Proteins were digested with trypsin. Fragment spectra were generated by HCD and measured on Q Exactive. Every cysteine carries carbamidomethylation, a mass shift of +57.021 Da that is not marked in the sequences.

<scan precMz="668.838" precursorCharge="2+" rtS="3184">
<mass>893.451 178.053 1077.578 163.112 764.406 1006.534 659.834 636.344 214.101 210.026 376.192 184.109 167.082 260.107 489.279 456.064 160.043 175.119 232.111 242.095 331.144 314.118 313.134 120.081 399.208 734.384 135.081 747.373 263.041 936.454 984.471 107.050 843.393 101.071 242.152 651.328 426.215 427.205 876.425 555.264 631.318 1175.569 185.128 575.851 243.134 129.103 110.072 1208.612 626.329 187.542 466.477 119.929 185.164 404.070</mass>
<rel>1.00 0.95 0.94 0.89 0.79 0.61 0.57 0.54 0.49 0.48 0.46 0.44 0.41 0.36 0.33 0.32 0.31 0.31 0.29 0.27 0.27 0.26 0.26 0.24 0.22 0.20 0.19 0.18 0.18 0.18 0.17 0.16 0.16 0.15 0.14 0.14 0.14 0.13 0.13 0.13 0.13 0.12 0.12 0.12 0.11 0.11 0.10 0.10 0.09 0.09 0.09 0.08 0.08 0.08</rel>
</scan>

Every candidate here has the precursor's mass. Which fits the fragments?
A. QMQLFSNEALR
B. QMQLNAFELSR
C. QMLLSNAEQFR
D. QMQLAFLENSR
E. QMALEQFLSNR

Answer: E (QMALEQFLSNR). Matched b and y ions: 4 for A, 4 for B, 4 for C, 5 for D and 11 for E.

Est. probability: 0.99
Ion assignments: {"101.071": "a1", "120.081": "F immonium", "175.119": "y1", "185.128": "int AL", "232.111": "a2", "242.095": "b2-H2O", "243.134": "int LE", "260.107": "b2", "313.134": "b3-H2O", "314.118": "b3-NH3", "331.144": "b3", "376.192": "y3", "426.215": "b4-H2O", "427.205": "b4-NH3", "489.279": "y4", "555.264": "b5-H2O", "636.344": "y5", "659.834": "prec-H2O 2+", "747.373": "y6-NH3", "764.406": "y6", "876.425": "y7-NH3", "893.451": "y7", "1006.534": "y8", "1077.578": "y9", "1208.612": "y10"}